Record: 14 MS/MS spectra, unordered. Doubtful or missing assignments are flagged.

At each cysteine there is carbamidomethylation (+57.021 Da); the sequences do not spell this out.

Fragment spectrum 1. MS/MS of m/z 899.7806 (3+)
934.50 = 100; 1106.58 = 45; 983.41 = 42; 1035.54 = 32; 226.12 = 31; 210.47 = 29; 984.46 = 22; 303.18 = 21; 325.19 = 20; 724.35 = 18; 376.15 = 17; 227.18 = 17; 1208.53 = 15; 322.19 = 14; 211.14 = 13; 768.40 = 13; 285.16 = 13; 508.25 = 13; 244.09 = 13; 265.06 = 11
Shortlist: {"M[Oxidation]DIIQHGGDPQVGNLATPINASAFSK": 0.90}
Elemental formula: C116H185N33O39S; Mass error: -1.1 ppm; Precursor neutral mass: 2696.320 Da
Labelled peaks:
internal PI: 211.14
internal PQ: 226.12
internal II: 227.18
internal QVG: 285.16
internal PQV: 325.19
b3: 376.15
y7: 724.35
y9: 934.50
b9: 983.41
y10: 1035.54
y11: 1106.58
b11: 1208.53

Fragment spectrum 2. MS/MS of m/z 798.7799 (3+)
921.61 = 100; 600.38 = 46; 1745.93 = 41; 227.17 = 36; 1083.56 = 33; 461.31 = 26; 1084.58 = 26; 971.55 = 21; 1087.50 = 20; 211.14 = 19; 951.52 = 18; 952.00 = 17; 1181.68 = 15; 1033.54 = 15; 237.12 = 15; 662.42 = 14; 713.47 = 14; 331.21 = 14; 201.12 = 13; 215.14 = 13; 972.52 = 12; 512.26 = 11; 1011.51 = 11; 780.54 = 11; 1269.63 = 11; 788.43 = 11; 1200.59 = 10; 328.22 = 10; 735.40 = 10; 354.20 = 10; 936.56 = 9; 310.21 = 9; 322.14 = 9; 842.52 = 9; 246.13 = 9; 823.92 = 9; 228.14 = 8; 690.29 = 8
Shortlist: no confident match
Precursor neutral mass: 2393.318 Da

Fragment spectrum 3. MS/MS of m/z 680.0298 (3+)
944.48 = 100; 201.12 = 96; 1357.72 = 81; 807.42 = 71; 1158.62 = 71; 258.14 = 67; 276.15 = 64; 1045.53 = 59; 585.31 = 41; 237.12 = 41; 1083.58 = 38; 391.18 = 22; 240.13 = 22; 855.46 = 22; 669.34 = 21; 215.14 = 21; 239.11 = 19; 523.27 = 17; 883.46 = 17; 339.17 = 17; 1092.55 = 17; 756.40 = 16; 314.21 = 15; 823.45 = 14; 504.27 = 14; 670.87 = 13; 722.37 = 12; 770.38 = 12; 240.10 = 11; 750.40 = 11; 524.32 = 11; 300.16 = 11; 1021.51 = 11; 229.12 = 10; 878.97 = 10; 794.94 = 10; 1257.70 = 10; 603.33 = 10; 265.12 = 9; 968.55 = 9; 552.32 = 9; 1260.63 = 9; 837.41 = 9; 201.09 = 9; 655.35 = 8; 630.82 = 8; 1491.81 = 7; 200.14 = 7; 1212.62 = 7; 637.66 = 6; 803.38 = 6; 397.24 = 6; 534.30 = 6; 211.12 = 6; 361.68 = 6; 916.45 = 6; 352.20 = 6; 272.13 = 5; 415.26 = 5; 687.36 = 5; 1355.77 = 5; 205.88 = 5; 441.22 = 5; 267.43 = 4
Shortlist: {"TYQGPPHGITVERDLLNK": 0.50, "another sequence or form": 0.50}
Precursor neutral mass: 2037.068 Da
Labelled peaks:
a2: 237.12
b2: 265.12
b7++: 391.18
y14++: 794.94
y15++: 823.45
y16-NH3++: 878.97
y8-H2O: 968.55
y11: 1257.70
y13: 1491.81

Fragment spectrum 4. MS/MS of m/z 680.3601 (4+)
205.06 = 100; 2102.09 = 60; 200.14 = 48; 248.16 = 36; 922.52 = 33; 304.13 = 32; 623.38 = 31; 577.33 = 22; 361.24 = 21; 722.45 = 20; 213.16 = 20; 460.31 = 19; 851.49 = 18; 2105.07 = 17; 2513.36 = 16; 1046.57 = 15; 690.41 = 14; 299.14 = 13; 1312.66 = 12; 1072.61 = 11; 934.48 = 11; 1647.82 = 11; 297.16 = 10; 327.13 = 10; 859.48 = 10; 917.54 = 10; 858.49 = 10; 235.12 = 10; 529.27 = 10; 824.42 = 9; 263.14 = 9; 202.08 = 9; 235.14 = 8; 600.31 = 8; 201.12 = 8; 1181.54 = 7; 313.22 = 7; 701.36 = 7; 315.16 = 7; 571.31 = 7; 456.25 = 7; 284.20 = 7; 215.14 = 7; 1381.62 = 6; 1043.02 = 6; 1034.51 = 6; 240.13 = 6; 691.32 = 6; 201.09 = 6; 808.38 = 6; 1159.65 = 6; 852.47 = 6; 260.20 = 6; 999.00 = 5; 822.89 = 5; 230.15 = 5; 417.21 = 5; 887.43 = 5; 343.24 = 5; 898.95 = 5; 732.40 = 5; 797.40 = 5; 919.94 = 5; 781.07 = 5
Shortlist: {"GM[Oxidation]VLAKPGSITPHTNFEAEVYVLTK": 0.99}
Elemental formula: C123H196N30O37S; Mass error: +0.5 ppm; Precursor neutral mass: 2717.411 Da
Labelled peaks:
internal AK: 200.14
internal EA: 201.09
internal SI: 201.12
b2: 205.06
internal VL: 213.16
internal IT: 215.14
y2-H2O: 230.15
internal PH: 235.12
internal VY-CO: 235.14
b3-CH4SO: 240.13
y2: 248.16
internal VY: 263.14
internal VLA: 284.20
b3: 304.13
internal LAK: 313.22
y3-H2O: 343.24
y3: 361.24
b4: 417.21
internal PGSIT: 456.25
y4: 460.31
y5: 623.38
y6: 722.45
y14++: 824.42
y7: 851.49
b17++: 898.95
y8: 922.52
b18++: 934.48
b19++: 999.00
y19-H2O++: 1043.02
y11: 1312.66
y14: 1647.82

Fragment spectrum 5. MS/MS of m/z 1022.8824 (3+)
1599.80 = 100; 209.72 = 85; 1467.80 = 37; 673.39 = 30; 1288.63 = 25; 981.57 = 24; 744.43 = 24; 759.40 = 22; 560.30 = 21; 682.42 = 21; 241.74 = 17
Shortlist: {"KLNNIVLADVTSAQPLTTDQEAAIADQVK": 0.90}
Elemental formula: C132H224N36O47; Mass error: +0.3 ppm; Precursor neutral mass: 3065.625 Da
Labelled peaks:
y5: 560.30
y6: 673.39
b6: 682.42
y7: 744.43
b9: 981.57
y12: 1288.63
b14: 1467.80
y15: 1599.80

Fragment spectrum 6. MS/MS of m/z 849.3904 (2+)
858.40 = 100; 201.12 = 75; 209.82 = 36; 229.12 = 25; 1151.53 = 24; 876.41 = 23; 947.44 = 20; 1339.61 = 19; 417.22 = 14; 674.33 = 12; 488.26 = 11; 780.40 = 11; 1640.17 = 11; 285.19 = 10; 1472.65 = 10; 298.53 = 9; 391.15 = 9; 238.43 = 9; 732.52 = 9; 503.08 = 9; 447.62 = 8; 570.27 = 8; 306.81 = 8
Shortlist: unidentified
Precursor neutral mass: 1696.766 Da

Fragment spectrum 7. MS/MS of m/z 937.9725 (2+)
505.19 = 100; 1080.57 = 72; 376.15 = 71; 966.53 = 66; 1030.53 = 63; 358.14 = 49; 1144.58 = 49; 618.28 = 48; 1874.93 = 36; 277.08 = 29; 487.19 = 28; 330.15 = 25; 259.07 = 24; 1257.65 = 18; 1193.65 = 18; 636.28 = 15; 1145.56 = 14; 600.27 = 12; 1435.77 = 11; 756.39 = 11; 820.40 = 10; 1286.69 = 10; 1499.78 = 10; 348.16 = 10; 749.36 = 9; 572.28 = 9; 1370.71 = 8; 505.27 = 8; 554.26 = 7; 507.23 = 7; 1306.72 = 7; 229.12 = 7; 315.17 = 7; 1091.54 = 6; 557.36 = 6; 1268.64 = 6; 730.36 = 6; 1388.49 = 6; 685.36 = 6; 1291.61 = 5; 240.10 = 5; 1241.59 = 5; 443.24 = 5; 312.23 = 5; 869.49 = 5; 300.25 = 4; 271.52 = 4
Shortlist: no reliable match
Precursor neutral mass: 1873.930 Da

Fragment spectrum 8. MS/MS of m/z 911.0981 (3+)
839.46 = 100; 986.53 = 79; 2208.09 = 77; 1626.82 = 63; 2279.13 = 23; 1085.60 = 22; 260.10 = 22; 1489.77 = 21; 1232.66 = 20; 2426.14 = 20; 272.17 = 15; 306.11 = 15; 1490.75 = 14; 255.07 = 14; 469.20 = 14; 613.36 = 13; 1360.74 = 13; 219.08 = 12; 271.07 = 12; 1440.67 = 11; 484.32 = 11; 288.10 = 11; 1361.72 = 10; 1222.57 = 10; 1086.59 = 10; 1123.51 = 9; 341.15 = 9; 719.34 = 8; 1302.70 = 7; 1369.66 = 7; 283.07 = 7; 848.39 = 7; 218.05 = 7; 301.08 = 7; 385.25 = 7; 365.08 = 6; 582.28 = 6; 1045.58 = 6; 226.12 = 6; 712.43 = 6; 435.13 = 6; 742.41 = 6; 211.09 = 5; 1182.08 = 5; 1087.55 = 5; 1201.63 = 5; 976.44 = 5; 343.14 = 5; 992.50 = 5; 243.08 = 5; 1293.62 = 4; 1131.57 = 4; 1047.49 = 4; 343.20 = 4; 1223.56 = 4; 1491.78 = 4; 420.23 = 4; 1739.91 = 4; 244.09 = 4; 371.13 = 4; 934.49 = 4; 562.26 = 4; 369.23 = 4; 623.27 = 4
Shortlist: no reliable match
Precursor neutral mass: 2730.272 Da

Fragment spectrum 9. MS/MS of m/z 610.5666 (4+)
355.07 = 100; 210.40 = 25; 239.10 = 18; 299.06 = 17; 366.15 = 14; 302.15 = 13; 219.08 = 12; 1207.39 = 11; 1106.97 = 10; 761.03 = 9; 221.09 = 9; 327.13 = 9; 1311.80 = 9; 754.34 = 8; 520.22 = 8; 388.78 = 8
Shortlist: {"M[Oxidation]AFPGQENSVVHRIPLSADQVK": 0.60, "another sequence or form": 0.40}
Precursor neutral mass: 2438.237 Da
Labelled peaks:
b2: 219.08
b3: 366.15
b5: 520.22

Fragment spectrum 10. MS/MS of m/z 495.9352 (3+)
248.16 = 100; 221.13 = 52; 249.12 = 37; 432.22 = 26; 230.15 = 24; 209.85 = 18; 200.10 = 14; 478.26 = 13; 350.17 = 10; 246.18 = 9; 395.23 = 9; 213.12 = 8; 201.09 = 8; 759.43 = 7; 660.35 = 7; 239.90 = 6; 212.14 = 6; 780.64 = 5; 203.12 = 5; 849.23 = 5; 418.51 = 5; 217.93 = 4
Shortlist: {"AQAEAQKVVADEVK": 0.85, "another sequence or form": 0.15}
Elemental formula: C63H108N18O23; Mass error: +0.2 ppm; Precursor neutral mass: 1484.784 Da
Labelled peaks:
b2: 200.10
y2: 246.18
y6: 660.35
y7: 759.43

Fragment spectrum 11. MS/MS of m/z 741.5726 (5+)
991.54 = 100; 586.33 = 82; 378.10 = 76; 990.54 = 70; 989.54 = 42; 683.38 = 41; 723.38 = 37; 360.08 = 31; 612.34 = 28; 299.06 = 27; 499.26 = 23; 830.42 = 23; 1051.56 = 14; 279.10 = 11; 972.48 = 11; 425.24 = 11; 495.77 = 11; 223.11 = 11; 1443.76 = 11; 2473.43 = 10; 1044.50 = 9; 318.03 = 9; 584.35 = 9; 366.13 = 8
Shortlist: {"RDNILAM[Oxidation]VDYLKNPTSYDGELDLSQLHPNTVR": 0.90}
Elemental formula: C160H255N45O54S; Mass error: -1.2 ppm; Precursor neutral mass: 3702.827 Da
Labelled peaks:
internal SYD: 366.13
b4: 499.26
y5: 586.33
b5: 612.34
b6: 683.38
y6: 723.38
b7: 830.42
y17++: 972.48
b9: 1044.50
y9: 1051.56

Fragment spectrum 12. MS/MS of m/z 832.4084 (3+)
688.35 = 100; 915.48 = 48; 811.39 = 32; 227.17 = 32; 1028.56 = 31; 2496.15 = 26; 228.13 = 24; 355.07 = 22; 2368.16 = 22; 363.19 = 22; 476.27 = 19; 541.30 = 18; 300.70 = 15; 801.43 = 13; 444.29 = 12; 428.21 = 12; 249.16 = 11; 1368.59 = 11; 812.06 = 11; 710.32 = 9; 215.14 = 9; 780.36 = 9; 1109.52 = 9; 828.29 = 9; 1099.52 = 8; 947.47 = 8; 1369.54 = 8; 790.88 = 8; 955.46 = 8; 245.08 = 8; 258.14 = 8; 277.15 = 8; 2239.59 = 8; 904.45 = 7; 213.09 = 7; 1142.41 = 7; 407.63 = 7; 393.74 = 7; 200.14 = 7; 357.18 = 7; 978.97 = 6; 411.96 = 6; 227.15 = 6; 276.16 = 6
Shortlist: {"GETTASASELMAFNGITPEAIQTR": 0.55, "another sequence or form": 0.45}
Precursor neutral mass: 2494.203 Da
Labelled peaks:
y2: 276.16
y8: 915.48
y9: 1028.56

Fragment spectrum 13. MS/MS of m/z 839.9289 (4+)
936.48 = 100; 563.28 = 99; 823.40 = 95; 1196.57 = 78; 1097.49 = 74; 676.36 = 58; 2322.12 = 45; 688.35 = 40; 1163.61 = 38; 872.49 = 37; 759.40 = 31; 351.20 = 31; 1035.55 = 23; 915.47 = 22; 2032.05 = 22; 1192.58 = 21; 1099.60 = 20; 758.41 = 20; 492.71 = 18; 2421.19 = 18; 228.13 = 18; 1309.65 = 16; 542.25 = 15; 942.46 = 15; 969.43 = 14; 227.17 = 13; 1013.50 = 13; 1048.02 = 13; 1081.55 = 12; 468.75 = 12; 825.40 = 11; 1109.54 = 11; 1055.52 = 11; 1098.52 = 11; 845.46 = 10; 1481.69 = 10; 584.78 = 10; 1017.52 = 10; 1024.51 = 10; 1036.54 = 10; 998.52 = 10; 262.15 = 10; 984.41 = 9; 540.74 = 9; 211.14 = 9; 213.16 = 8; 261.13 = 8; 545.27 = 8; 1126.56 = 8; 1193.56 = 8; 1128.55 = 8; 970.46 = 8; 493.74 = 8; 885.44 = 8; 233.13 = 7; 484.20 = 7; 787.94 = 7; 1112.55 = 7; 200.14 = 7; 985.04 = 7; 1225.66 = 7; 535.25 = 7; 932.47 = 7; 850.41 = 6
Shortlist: {"IPYDHSQQQVLGDGSKGGLNVGAVLM[Oxidation]LPDGFK": 0.90}
Elemental formula: C148H234N40O47S; Mass error: -0.2 ppm; Precursor neutral mass: 3355.686 Da
Labelled peaks:
internal QV-CO: 200.14
b2: 211.14
internal VL: 213.16
internal QV: 228.13
internal LM[Oxidation]-CO: 233.13
internal LM[Oxidation]: 261.13
y3: 351.20
y8++: 468.75
b9-NH3++: 540.74
y5-H2O: 545.27
y5: 563.28
y6: 676.36
y7-CH4SO: 759.40
y7: 823.40
y8-CH4SO: 872.49
y8: 936.48
b8: 969.43
y21++: 1024.51
y9: 1035.55
b20++: 1048.02
b9: 1097.49
y11: 1163.61
b10: 1196.57
b11: 1309.65
b13: 1481.69
b23: 2322.12
b24: 2421.19

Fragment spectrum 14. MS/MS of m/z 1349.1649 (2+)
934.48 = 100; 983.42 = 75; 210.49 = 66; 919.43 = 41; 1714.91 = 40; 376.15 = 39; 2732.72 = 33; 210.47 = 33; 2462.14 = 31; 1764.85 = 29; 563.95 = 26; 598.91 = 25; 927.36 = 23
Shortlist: {"M[Oxidation]DIIQHGGDPQVGNLATPINASAFSK": 0.60, "another sequence or form": 0.40}
Precursor neutral mass: 2696.315 Da
Labelled peaks:
b3: 376.15
b9-CH4SO: 919.43
y9: 934.48
b9: 983.42
y17: 1714.91

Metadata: Species listed for the study: Synechococcus sp. and Picosynechococcus sp. PCC 7002. The enzyme used for digestion was trypsin. Data were collected on Q Exactive HF-X. Where isotope peaks gave a fragment's charge, it was converted to its singly charged m/z.